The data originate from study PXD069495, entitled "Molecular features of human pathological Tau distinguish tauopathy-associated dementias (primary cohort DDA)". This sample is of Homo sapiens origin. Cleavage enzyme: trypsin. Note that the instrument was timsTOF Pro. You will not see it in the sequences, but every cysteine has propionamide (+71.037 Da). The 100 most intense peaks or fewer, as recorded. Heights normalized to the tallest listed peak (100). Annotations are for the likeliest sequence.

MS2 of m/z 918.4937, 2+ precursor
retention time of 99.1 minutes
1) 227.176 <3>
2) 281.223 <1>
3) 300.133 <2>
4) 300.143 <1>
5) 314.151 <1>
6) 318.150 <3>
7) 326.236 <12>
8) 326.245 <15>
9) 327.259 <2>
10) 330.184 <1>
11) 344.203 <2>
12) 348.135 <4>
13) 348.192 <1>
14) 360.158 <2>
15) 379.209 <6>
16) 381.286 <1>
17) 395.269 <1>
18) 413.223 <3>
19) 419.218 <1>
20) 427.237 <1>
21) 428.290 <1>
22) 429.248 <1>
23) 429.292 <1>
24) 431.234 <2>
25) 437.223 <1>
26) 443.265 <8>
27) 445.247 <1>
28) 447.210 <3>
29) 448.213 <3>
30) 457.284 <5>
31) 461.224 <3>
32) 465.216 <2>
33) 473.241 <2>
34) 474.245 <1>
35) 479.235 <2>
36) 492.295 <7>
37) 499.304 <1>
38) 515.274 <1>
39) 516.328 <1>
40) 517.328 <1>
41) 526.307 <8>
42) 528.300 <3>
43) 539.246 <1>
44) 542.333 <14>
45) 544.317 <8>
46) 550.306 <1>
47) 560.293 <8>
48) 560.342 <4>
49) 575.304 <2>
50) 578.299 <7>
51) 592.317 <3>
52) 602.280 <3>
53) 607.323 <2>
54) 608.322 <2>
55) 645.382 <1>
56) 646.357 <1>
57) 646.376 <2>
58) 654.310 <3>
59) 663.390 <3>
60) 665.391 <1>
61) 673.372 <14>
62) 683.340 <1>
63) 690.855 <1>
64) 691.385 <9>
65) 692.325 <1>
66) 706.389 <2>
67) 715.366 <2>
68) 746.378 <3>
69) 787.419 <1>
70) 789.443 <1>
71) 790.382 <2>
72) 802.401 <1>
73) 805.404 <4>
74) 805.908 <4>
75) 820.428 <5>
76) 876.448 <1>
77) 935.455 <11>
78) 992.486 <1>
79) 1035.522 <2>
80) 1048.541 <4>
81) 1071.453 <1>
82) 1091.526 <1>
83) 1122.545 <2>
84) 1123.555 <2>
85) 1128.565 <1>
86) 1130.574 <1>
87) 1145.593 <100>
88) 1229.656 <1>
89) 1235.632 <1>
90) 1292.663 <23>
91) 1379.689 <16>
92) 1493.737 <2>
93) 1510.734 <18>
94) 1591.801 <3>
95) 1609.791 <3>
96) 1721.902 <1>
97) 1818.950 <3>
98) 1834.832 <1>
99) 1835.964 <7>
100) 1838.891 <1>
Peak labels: 227.18 [b2], 318.15 [internal VMS], 326.25 [b3], 344.20 [internal IVM], 379.21 [y3], 429.29 [a4], 431.23 [internal IVMS], 445.25 [internal SFPL], 457.28 [b4], 465.22 [internal VMSF], 473.24 [internal FPLD], 474.25 [internal FPLD iso1], 492.30 [y4], 526.31 [b5-18], 544.32 [b5], 607.32 [y5], 654.31 [internal PLDNVD], 663.39 [a6], 673.37 [b6-18], 691.39 [b6], 706.39 [y6], 805.40 [y14^2], 805.91 [y14^2 iso1], 820.43 [y7], 935.46 [y8], 1048.54 [y9], 1128.57 [y10-17], 1130.57 [b10], 1145.59 [y10], 1229.66 [b11], 1292.66 [y11], 1379.69 [y12], 1510.73 [y13], 1591.80 [y14-18], 1609.79 [y14], 1835.96 [p]
Proposed peptides:
1) IIVMSFPLDNVDIGFR, high
Formula: C85H134N20O23S | Calculated mass: 1834.9651 Da | Backbone bonds with an ion: 12 of 15 | Source protein: Auxilin (DNAJC6, O75061) | Position in protein: 73-88 | Neutral mass: 1834.973 Da